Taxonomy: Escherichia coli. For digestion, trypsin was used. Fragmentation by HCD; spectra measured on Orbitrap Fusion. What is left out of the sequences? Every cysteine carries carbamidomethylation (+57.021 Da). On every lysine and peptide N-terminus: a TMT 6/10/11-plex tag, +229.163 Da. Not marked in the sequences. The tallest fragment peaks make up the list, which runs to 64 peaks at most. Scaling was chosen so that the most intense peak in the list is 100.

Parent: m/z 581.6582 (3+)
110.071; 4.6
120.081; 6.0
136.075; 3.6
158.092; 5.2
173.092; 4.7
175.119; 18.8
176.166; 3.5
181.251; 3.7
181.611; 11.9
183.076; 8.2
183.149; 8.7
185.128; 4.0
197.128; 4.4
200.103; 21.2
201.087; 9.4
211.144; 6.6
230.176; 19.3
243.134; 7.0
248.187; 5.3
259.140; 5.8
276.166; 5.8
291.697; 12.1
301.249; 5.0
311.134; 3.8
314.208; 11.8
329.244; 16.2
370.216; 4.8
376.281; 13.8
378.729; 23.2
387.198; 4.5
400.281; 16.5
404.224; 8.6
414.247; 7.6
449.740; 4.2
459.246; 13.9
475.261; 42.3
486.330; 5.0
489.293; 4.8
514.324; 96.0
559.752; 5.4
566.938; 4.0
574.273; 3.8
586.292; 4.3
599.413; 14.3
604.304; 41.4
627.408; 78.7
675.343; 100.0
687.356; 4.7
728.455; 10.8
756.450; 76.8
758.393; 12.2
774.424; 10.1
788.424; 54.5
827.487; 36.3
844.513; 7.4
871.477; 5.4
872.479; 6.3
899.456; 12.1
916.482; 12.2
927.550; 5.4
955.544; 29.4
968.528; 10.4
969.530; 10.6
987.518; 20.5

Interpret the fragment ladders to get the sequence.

Precursor: m/z 581.6582; charge: 3+; neutral mass: 1741.953 Da.

We read the y series from the C-terminus, starting from water plus a proton (19.018):
y1 175.119: +156.101 = R
y2 276.166: +101.047 = T
y3 404.224: +128.058 = Q
y4 475.261: +71.037 = A
y5 604.304: +129.043 = E
y6 675.343: +71.039 = A
y7 788.424: +113.081 = L/I
y8 916.482: +128.058 = Q
y9 987.518: +71.036 = A
Intact peptide (MH+) less the final y ion: 755.44 = a gap, not read here

From a start of one proton (1.007), the b ions read from the N-terminal end:
b1 329.244: +328.237 = V with the terminal +229.16
b2 400.281: +71.037 = A
b3 514.324: +114.043 = N
b4 627.408: +113.084 = L/I
b5 756.450: +129.042 = E
b6 827.487: +71.037 = A
b7 955.544: +128.057 = Q

Peptide match VANLEAQLAEAQTR; calc. mass 1741.953 Da. The ladders do not distinguish L from I.

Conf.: 0.99
Peak annotations: {"y1": 175.119, "y2": 276.166, "y3": 404.224, "y4": 475.261, "y5": 604.304, "y6": 675.343, "y7": 788.424, "y8": 916.482, "y9": 987.518, "b1": 329.244, "b2": 400.281, "b3": 514.324, "b4": 627.408, "b5": 756.450, "b6": 827.487, "b7": 955.544, "y1-NH3": 158.092, "y2-NH3": 259.140, "y3-NH3": 387.198, "y5-H2O": 586.292, "y8-NH3": 899.456, "y8-H2O 2+": 449.740, "y9-H2O": 969.530, "a1": 301.249, "a3": 486.330, "a5": 728.455, "a7": 927.550, "int. EA-CO": 173.092, "int. EA-H2O": 183.076, "int. LA": 185.128, "int. AQ": 200.103, "int. EA": 201.087, "int. LE": 243.134}